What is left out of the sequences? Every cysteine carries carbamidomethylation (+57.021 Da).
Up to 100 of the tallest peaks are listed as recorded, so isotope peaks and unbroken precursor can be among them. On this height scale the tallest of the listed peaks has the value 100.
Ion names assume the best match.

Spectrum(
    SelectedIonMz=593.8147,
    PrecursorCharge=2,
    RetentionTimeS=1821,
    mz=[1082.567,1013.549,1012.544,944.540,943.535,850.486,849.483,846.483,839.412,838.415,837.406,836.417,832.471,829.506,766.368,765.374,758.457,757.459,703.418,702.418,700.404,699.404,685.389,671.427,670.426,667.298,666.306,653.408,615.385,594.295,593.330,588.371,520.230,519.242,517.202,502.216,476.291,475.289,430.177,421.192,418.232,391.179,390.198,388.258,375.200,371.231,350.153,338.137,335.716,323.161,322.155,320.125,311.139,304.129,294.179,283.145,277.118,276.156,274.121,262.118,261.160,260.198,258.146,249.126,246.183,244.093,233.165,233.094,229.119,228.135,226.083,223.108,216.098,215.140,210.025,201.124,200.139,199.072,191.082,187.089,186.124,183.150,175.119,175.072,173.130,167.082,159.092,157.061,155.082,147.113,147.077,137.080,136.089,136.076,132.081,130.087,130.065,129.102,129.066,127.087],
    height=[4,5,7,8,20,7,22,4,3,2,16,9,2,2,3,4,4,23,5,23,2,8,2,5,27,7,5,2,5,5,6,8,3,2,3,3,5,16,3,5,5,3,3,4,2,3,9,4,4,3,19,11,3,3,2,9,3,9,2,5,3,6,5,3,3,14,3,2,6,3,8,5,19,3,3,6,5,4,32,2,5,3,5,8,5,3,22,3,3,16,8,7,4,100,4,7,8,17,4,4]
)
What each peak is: y1 +K (147.113) | y2 +L (260.198) | y3 +Q (388.258) | y4 +S (475.289) | y5 +I (588.371) | y6 +N (702.418) | y7 +F (849.483) | y8 +Y (1012.544) | b2 +SS (175.072) | b3 +Y (338.137) | y1-H2O (129.102) | y1-NH3 (130.087) | y3-NH3 (371.231) | y6-NH3 (685.389) | y7-NH3 (832.471) | y9-NH3 (1082.567) | b2-H2O (157.061) | b3-H2O (320.125) | a2 (147.077) | imm Y (136.076) | imm Y 13C (137.080) | y4 13C (476.291) | y6 13C (703.418) | y7 13C (850.486) | y8 13C (1013.549)
Hits: {"SSYFNISQLK": "90%"}
Modifications: none
Elemental formula: C54H83N13O17
Theoretical neutral mass: 1185.6030 Da
Matched intensity: 39%
Backbone bonds with an ion: 8 of 9
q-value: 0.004
Precursor neutral mass: 1185.615 Da
Order taken from the database: none
Probable second peptide in the scan: YWAVFENEK (2+, m/z 593.28): y2 (276.156) | b2 (350.153) | y3 (390.198) | y4 (519.242) | y6 (765.374) | y7 (836.417)

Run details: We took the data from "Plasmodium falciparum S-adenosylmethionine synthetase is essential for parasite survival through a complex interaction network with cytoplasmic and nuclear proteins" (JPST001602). Experimental condition: organism: Plasmodium falciparum; strain: NF54; extract: streptavidin pull-down of biotinylated proteins; method: nanoLC-MS/MS Orbitrap Exploris 480 DDA positive mode. Proteins were proteolysed with trypsin. Ion dissociation was performed by HCD.